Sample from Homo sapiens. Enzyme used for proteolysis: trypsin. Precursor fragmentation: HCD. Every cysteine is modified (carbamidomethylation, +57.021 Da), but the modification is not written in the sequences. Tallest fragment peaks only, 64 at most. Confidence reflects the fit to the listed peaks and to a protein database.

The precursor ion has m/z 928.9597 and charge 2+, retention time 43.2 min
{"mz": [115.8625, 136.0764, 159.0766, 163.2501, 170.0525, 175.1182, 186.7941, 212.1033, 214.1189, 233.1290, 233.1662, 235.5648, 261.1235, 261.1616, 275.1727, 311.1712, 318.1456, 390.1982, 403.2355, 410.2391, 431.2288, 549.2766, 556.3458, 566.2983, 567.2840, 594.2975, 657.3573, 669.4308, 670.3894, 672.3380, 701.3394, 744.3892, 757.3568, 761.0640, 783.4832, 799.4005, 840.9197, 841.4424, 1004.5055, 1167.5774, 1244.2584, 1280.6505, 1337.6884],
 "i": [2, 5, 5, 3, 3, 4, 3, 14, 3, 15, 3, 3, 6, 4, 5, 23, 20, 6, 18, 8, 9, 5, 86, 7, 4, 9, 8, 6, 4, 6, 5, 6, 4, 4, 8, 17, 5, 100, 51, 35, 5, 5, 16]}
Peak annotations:
| m/z | ion |
|---|---|
| 275.1727 | y_3 |
| 390.1982 | y_4 |
| 657.3573 | y_7 |
| 744.3892 | y_8 |
| 841.4424 | y_9 |
| 1004.5055 | y_10 |
| 1167.5774 | y_11 |
| 1280.6505 | y_12 |
| 799.4005 | y_15 2+ |
| 159.0766 | b_2 |
| 840.9197 | y_16-H2O 2+ |
| 672.3380 | b_7-H2O |
| 233.1290 | int PY-CO |
| 261.1235 | int PY |
| 318.1456 | int PYG |
| 431.2288 | int PYGL |
| 757.3568 | int PYGLYY |
| 136.0764 | imm(Y) |
Proposed peptide: SATPYGLYYPSGPLDAGK [very strong, 99%]
Mods: none
Molecular formula: C86H125N19O27
Cleavages seen: 10 of 17
Protein: E3 ubiquitin-protein ligase PDZRN3 (PDZRN3, Q9UPQ7)
Residues: 658-675
Species: Homo sapiens
Neutral mass: 1855.905 Da